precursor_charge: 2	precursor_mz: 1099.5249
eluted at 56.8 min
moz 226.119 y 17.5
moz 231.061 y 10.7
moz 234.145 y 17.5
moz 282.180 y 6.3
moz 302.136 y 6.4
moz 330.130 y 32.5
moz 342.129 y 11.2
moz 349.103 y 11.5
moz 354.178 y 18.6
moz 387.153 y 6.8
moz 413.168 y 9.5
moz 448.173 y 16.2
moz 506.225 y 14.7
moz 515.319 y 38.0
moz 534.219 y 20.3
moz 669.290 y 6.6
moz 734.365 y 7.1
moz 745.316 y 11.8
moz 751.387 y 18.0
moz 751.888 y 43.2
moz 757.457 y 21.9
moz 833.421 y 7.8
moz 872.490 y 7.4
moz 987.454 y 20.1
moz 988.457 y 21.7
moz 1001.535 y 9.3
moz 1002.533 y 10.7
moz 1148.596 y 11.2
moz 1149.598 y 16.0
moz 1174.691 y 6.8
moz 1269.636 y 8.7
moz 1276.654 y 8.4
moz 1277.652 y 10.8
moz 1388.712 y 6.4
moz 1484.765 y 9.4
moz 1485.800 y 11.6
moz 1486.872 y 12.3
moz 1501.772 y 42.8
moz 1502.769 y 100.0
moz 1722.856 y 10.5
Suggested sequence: DDVFGYPQQFEDK(gg)PALSK
Confidence in the match: 0.99
PTMs: a diglycine remnant of ubiquitin on K13 | Chemical formula: C99H144N24O33 | Theoretical neutral mass: 2197.0328 Da | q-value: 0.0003 | Measured neutral mass: 2197.035 Da | Order taken from the database: F4-G5, P7-Q8, P14-L16, S17-K18
Explained peaks: 234.145 y2, 515.319 y5, 757.457 y6, 872.490 y7, 1001.535 y8, 1148.596 y9, 1276.654 y10, 1501.772 y12, 751.387 y12^2, 231.061 b2, 330.130 b3, 534.219 b5, 302.136 a3, 506.225 a5, 282.180 internal-PAL, 354.178 internal-PQQ, 745.316 internal-PQQFED, 1002.533 y8 isotope, 1277.652 y10 isotope

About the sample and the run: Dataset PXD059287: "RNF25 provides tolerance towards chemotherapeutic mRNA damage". The sample was sourced from Homo sapiens. Experimental condition: strain: HAP1; material: cells; dose: 5 µM; time: 4 hours; extract: diGly (ubiquitin remnant) peptide enrichment. The digestion used trypsin. Spectra from Q Exactive Plus, fragmentation method HCD.